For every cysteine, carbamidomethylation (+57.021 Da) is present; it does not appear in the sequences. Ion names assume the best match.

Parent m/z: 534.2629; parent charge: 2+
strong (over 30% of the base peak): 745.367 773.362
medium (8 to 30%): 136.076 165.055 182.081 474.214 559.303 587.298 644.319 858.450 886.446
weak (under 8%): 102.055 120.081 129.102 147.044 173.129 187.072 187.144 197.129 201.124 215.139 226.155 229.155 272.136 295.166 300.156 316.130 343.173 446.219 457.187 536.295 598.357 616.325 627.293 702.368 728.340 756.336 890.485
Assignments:
- 182.081: y1
- 295.166: y2
- 272.136: b2
- 343.173: b3
- 474.214: b4
- 587.298: b5
- 644.319: b6
- 773.362: b7
- 886.446: b8
- 457.187: b4-NH3
- 627.293: b6-NH3
- 756.336: b7-NH3
- 446.219: a4
- 559.303: a5
- 616.325: a6
- 745.367: a7
- 858.450: a8
- 187.072: DA internal
- 300.156: IGE internal
- 102.055: immonium E
- 136.076: immonium Y
Top candidate: RDAMIGEIY
Est. probability: 0.99
Modifications: none
Elemental formula: C46H74N12O15S
Calculated mass: 1066.5117 Da
Precursor mass error: -0.5 ppm
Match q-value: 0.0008
From protein: Short/branched chain specific acyl-CoA dehydrogenase, mitochondrial (acdh-1, H2KZG6)
Organism: Caenorhabditis elegans
Measured neutral mass: 1066.511 Da
Order not shown by the fragments: R1-D2

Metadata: The sample was prepared from Caenorhabditis elegans. Sample details: strain: syp-4::ha(ie29); gfp::cosa-1(meIs8); genotype: HA-tagged SYP-4, GFP-tagged COSA-1; material: meiotic nuclei from germline; time: young adult (48 hours after L1); medium: peptone-enriched nematode growth medium with E. coli OP50; treatment: bait: anti-HA antibody (SYP-4::HA); extract: anti-HA immunoprecipitation, in-gel digestion. Protease for the digest: chymotrypsin.